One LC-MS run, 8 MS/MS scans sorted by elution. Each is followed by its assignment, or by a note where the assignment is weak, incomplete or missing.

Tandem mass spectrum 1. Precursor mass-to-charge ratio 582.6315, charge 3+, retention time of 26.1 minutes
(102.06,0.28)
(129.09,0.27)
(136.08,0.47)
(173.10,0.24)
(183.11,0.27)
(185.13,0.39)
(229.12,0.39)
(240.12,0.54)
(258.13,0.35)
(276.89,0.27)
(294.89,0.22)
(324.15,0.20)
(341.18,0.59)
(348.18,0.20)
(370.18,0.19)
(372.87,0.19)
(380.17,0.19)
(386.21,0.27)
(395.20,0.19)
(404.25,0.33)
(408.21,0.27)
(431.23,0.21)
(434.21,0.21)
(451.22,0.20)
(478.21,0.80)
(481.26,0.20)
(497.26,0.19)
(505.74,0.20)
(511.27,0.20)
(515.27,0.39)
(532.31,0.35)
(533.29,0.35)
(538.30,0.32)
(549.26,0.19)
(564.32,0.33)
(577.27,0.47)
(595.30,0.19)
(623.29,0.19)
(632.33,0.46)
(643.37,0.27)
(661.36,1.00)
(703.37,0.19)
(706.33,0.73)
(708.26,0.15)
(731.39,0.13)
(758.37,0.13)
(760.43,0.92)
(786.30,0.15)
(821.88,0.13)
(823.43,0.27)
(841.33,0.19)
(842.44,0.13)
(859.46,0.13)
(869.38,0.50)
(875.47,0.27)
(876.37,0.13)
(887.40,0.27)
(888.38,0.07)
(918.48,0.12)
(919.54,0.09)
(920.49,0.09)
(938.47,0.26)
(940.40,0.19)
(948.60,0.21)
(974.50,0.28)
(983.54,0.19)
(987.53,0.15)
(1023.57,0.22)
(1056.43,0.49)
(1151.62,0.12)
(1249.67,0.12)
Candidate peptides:
  EAGTHVEYVVEQTRK (prob. 0.90)
Ions assigned: Y immonium 136.08 | b5-H2O 478.21 | y4 532.31 | b6-H2O 577.27 | y5 661.36 | b7-H2O 706.33 | y6 760.43 | b8-H2O 869.38 | b8 887.40 | y9 1151.62

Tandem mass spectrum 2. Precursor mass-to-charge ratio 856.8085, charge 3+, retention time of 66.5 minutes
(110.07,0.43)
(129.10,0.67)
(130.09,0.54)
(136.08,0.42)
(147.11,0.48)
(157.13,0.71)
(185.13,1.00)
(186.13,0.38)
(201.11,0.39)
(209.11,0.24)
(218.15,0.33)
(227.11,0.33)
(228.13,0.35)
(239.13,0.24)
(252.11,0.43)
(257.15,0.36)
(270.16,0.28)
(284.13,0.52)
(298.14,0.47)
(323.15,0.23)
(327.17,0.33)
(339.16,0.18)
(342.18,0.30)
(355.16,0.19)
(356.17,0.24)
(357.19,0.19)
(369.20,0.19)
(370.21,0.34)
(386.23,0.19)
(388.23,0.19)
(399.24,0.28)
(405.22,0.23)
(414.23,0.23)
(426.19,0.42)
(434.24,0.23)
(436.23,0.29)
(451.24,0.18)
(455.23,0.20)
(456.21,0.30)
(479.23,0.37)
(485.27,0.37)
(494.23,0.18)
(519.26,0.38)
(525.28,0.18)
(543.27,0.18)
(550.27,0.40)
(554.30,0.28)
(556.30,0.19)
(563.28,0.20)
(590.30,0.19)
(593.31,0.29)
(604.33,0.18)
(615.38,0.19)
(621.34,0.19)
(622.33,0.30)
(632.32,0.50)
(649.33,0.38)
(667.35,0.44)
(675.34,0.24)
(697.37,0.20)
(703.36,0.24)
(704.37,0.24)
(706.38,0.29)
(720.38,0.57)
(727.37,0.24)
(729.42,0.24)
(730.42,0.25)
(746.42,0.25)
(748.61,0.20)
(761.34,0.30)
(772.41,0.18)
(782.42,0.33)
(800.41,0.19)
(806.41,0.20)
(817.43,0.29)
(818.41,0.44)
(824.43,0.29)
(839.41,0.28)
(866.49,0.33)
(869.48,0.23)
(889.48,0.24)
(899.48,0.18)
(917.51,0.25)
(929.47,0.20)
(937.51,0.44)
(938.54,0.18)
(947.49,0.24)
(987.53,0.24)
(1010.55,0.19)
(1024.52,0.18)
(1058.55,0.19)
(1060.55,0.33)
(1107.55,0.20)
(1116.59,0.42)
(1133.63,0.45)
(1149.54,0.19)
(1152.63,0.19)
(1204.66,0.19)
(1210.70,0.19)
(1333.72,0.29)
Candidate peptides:
  IAVGPEAAGKIDIEAPVAHNINAVAK (prob. 0.90)
Ions assigned: H immonium 110.07 | y1-H2O 129.10 | y1 147.11 | a2 157.13 | b2 185.13 | y2 218.15 | internal PEA 298.14 | internal GPEA 355.16 | internal PVAH 405.22 | internal AHNI 436.23 | internal HNIN 479.23 | y5-NH3 485.27 | y6 615.38 | y13^2 667.35 | y7 729.42 | y15-H2O^2 772.41 | y8 866.49 | y9 937.51 | y11-NH3 1116.59 | y11 1133.63 | y12 1204.66 | y13 1333.72

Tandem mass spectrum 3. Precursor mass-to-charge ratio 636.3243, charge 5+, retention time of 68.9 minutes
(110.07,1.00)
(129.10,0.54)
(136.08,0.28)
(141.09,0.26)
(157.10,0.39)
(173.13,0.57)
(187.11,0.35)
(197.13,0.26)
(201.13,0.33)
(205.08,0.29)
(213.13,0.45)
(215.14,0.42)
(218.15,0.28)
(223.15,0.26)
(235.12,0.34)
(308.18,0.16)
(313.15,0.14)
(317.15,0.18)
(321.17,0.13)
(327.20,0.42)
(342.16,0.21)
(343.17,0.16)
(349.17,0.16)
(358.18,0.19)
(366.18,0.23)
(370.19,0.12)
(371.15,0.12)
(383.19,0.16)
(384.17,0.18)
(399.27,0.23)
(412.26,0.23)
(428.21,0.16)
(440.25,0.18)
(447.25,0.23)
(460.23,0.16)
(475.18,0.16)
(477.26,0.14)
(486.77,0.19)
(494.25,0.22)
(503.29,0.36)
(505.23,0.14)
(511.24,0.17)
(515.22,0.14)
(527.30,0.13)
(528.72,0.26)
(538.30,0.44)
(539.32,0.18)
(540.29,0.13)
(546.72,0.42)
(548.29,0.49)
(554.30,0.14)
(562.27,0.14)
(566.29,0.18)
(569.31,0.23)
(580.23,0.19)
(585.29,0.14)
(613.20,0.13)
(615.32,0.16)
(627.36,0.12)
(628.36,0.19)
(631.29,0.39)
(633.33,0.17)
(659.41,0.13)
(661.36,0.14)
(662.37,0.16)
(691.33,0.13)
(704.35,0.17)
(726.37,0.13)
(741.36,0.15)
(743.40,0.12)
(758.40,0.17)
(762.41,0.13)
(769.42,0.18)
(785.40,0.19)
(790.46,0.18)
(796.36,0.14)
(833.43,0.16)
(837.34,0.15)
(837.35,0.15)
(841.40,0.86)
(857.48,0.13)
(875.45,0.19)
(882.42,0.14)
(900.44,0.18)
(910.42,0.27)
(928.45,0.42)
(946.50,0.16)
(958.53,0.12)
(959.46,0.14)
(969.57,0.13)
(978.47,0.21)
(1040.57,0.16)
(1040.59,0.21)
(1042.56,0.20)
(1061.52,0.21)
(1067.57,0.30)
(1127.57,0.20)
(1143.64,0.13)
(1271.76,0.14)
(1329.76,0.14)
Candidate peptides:
  SLDLHPERTIEDSIVGM(ox)MPHNKLTAASAK (prob. 0.35)
  SLDLHPERTIEDSIVGMM(ox)PHNKLTAASAK (prob. 0.25)
The fragments leave the site open.
Ions assigned (best match): H immonium 110.07 | y1-H2O 129.10 | a2 173.13 | b2 201.13 | y2 218.15 | y5 447.25 | a5 538.30 | b5-H2O 548.29 | b5 566.29 | b15^3 569.31 | y10 1040.59

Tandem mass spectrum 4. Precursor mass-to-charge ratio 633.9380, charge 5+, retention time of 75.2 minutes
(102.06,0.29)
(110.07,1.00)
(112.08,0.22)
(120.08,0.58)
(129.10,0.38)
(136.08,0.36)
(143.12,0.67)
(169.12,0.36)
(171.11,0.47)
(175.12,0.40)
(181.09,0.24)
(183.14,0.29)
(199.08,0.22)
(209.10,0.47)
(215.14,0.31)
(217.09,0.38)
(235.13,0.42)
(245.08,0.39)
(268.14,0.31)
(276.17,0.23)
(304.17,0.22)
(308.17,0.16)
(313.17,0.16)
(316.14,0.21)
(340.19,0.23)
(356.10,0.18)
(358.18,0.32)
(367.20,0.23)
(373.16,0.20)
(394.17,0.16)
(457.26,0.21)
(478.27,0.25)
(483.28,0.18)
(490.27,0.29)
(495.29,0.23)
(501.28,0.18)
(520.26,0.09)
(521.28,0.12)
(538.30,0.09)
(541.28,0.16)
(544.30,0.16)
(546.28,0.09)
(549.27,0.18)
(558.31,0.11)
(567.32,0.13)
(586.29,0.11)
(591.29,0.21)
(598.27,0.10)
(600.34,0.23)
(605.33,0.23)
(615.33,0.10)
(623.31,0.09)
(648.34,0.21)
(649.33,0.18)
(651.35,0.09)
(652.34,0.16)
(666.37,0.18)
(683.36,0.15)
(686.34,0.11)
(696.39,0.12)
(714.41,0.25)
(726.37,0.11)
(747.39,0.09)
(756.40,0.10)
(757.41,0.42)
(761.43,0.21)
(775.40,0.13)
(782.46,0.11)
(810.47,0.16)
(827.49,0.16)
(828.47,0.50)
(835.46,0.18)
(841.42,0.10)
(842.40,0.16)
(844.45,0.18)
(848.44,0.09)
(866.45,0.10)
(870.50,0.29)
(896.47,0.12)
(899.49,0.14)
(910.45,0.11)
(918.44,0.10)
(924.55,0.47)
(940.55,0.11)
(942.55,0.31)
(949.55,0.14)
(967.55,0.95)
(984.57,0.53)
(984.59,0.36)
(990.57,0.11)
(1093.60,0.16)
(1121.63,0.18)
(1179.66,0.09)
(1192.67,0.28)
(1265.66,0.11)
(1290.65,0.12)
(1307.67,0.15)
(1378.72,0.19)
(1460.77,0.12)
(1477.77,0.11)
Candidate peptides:
  AVITFKDGTVVEDELAVADAHPLGARPFAR (prob. 0.90)
Ions assigned: H immonium 110.07 | F immonium 120.08 | b2 171.11 | y1 175.12 | y4 490.27 | b7-H2O 757.41 | y8-NH3 870.50 | y9-NH3 967.55 | y9 984.57 | y10 1121.63 | y11 1192.67 | y12-NH3 1290.65 | y13 1378.72 | b28^2 1460.77

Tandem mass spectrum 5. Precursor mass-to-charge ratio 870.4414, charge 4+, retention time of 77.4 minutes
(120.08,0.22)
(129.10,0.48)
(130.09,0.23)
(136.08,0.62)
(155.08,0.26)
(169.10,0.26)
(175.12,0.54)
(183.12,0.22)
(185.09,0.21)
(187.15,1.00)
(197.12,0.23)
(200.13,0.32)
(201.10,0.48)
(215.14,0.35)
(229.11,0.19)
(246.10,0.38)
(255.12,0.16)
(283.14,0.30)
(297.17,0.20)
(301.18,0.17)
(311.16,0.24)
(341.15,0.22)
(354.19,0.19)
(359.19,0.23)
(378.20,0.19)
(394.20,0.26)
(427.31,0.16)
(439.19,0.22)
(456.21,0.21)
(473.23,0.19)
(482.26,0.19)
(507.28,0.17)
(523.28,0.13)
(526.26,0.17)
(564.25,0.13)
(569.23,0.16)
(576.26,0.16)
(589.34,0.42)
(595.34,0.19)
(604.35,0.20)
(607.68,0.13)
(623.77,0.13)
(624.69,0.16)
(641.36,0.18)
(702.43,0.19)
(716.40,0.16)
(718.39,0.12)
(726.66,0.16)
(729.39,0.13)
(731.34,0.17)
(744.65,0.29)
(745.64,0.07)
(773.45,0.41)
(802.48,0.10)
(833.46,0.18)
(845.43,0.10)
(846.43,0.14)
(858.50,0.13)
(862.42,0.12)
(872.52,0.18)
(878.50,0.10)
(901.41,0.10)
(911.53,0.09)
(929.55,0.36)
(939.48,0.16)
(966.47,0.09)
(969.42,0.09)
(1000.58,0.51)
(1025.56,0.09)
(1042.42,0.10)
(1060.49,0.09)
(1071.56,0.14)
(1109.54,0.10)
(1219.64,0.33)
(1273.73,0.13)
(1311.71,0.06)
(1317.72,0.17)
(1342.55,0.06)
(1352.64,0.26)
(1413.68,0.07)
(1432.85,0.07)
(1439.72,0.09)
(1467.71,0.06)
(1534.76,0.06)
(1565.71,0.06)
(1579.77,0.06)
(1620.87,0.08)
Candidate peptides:
  TIYVSSGNGADDFGKEGSVAIGPANAAGVGLEVISR (prob. 0.60)
Ions assigned: F immonium 120.08 | Y immonium 136.08 | y1 175.12 | a2 187.15 | b2 215.14 | b3 378.20 | y7 773.45 | y8 872.52 | y9-H2O 911.53 | y9 929.55 | y10 1000.58

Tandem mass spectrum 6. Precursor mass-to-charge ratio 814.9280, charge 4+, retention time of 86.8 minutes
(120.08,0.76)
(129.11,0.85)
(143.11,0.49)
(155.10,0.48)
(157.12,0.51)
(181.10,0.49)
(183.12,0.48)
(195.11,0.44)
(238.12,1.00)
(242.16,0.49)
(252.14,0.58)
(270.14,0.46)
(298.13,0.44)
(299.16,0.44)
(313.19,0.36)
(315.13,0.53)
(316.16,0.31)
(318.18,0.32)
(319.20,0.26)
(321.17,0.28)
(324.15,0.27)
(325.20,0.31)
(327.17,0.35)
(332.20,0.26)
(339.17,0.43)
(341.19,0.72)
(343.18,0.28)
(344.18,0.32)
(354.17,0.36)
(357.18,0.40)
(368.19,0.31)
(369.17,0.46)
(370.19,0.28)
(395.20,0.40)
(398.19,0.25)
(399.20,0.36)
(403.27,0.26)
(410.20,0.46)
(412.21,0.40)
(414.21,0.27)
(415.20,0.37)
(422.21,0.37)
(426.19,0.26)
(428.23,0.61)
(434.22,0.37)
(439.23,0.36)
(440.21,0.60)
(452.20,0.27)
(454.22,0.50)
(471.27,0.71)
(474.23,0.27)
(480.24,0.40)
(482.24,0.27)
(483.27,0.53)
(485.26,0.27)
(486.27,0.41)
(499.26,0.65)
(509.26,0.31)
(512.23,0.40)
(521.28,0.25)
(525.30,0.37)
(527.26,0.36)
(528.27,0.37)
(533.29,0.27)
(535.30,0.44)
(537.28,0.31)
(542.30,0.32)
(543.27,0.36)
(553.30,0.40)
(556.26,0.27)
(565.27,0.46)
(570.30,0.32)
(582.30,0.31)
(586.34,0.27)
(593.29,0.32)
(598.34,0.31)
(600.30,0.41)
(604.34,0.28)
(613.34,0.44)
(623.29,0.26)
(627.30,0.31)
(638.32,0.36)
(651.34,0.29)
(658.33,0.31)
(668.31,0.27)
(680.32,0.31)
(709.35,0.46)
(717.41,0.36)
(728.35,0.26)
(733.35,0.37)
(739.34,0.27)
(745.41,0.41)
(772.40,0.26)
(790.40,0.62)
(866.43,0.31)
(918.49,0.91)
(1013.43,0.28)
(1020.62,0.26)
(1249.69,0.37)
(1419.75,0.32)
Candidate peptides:
  IAANEAGVEGLDDLLTGPTAVAFIKGEAVDTAK (prob. 0.60)
Ions assigned: F immonium 120.08 | y3 319.20 | y6 604.34 | y8-H2O 772.40 | y8 790.40 | y9 918.49 | y12 1249.69

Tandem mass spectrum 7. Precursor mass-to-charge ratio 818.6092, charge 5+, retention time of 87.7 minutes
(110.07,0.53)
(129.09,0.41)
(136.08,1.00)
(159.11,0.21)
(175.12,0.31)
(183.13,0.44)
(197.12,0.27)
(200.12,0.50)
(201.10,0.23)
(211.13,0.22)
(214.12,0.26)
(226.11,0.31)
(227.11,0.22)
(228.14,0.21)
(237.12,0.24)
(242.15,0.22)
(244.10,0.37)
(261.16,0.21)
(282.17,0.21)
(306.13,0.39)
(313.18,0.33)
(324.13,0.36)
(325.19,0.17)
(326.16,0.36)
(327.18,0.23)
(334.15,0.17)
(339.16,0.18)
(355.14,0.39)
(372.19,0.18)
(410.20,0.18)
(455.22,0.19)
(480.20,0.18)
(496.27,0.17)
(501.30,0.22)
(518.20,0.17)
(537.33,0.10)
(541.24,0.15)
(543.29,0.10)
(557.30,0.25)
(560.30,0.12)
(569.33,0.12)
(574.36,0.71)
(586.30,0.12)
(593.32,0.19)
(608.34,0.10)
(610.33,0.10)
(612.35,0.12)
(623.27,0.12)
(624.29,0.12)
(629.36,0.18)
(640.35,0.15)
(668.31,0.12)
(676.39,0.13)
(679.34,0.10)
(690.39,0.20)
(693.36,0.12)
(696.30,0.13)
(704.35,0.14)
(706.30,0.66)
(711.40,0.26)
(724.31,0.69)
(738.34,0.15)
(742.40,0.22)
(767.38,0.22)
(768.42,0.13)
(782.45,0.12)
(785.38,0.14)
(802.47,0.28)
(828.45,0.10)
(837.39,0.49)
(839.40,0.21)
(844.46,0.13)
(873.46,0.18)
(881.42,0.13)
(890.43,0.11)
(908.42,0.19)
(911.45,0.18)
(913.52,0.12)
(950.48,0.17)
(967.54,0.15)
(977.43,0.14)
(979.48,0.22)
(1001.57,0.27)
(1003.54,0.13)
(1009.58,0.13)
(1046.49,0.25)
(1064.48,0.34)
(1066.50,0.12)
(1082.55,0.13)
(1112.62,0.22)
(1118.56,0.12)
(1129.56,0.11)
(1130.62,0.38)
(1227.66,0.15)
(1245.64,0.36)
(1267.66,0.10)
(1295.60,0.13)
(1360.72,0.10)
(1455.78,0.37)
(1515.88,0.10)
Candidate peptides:
  DAHPMATLASSVNILSTYYQDQLNPLDEAQLDKATVR (prob. 0.90)
Ions assigned: H immonium 110.07 | Y immonium 136.08 | y1 175.12 | b3 324.13 | internal LNP 325.19 | b8-H2O^2 410.20 | y10-NH3^2 557.30 | y5 574.36 | b6 623.27 | b7-H2O 706.30 | b7 724.31 | y7 802.47 | b8 837.39 | b9-H2O 890.43 | b9 908.42 | y8-NH3 913.52 | b10-H2O 977.43 | y9 1001.57 | b11-H2O 1064.48 | y10-H2O 1112.62 | y10 1130.62 | y11 1245.64 | b13 1295.60 | y13 1455.78

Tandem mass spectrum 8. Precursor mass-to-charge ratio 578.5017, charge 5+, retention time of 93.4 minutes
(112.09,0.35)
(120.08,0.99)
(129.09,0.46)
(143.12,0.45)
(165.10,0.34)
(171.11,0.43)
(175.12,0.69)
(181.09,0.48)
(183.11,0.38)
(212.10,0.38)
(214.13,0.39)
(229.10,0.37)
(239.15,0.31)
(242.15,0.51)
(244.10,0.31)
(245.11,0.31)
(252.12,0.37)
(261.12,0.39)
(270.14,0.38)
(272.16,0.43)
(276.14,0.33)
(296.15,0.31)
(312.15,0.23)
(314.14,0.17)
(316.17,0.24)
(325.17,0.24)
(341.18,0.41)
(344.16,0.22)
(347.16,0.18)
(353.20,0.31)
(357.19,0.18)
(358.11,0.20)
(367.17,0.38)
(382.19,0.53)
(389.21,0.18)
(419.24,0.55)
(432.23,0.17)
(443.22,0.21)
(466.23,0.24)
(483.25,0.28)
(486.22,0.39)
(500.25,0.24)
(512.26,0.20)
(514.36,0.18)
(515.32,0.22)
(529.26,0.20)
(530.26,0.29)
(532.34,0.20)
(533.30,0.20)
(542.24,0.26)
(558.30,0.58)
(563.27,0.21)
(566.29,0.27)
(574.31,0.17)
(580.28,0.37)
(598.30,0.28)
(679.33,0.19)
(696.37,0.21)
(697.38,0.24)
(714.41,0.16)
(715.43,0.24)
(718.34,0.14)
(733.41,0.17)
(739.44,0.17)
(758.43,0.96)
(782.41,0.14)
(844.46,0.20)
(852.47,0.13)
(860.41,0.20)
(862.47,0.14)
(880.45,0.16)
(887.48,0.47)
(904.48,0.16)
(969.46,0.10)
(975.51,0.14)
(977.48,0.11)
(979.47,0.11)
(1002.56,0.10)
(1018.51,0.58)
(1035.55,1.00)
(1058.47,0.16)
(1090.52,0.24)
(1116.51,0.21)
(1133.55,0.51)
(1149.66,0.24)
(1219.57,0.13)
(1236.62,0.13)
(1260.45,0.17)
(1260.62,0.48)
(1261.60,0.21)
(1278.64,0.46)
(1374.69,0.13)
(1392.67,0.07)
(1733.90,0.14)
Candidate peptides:
  AGIFQGVDPTAVNNLIQDMETVRFPR (prob. 0.60)
Ions assigned: R-NH3 immonium 112.09 | F immonium 120.08 | y1 175.12 | b3 242.15 | internal DPT 314.14 | b4 389.21 | y3 419.24 | internal FQGV 432.23 | b5-NH3 500.25 | b6 574.31 | y11^2 696.37 | y6-NH3 758.43 | y7-NH3 887.48 | b10-NH3 969.46 | y8-NH3 1018.51 | y8 1035.55 | y9-NH3 1133.55 | y10-H2O 1260.62 | y10-NH3 1261.60 | y10 1278.64 | y11-NH3 1374.69

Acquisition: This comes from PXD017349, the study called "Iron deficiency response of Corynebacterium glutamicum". Derived from Corynebacterium glutamicum ATCC 13032. Sample details: strain: ATCC 13032; genotype: wild type; material: cells; medium: glucose minimal medium; time: late exponential phase; treatment: regular iron; dose: 36 µM iron. Cleaved with trypsin. The mass spectrometer used for acquisition was TripleTOF 6600.